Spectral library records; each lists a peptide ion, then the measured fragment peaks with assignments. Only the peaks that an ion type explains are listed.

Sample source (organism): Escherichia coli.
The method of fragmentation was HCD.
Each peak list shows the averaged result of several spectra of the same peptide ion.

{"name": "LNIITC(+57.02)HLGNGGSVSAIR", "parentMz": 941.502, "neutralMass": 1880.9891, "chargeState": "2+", "mz": [228.1350, 584.3163, 714.8552, 746.4136, 771.3927, 860.4578, 917.4844, 1030.5665, 1167.6292, 1327.6429, 1428.7061, 1541.7845, 1542.8121, 1768.9058], "relInt": [15, 13, 12, 12, 10, 23, 100, 37, 22, 21, 48, 38, 18, 10], "annotation": ["b2", "y12++", "y14++", "y8", "y15++", "y9", "y10", "y11", "y12", "y13", "y14", "y15", "y15 13C", "y17"]}
Confidence: secure